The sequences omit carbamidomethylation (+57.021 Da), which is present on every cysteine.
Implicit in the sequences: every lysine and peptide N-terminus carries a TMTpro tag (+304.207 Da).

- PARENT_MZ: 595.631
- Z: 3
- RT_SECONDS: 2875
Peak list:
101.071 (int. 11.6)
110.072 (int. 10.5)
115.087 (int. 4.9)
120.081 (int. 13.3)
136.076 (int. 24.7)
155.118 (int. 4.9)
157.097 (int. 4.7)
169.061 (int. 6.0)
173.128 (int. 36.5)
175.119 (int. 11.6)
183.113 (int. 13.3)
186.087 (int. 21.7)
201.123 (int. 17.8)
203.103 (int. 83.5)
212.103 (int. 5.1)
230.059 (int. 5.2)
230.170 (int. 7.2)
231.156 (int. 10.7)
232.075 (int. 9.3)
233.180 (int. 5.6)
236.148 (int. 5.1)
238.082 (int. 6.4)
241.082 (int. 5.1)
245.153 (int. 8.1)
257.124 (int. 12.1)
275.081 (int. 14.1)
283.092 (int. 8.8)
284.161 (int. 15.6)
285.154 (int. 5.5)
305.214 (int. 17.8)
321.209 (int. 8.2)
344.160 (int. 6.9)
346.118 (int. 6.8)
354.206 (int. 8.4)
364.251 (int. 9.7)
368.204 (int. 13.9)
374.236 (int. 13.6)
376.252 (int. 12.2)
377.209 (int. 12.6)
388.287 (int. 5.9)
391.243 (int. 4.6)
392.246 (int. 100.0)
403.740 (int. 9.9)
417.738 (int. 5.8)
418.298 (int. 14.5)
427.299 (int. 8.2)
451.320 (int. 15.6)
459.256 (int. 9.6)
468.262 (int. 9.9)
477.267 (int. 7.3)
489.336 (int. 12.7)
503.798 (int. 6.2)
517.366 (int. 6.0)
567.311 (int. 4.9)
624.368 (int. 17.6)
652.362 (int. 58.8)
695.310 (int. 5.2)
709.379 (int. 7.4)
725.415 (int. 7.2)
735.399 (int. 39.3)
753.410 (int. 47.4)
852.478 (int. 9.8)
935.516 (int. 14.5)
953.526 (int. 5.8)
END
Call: SPYTVTVGQACNPS
Est. probability: 90%
Modifications: only the fixed ones
Molecular formula: C70[13C]7H122N18[15N]2O26S
Monoisotopic mass: 1783.8735 Da
Intensity explained: 64%
Fragment matches:
203.103 y2
392.246 b1
652.362 b3
753.410 b4
852.478 b5
953.526 b6
735.399 b4-H2O
935.516 b6-H2O
364.251 a1
624.368 a3
725.415 a4
157.097 internal-VG
173.128 internal-TV-CO
183.113 internal-TV-H2O
186.087 internal-GQ
201.123 internal-TV
212.103 internal-NP
232.075 internal-AC
257.124 internal-GQA
275.081 internal-CN
285.154 internal-VGQ
346.118 internal-ACN
101.071 imm Q
136.076 imm Y
305.214 intact tag

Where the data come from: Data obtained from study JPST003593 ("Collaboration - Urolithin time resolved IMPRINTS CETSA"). The sample originates from Homo sapiens. Recorded for this sample: strain: HEK293; material: cells; fraction: 8. The proteins were cleaved with trypsin. Acquisition: HCD on Q Exactive.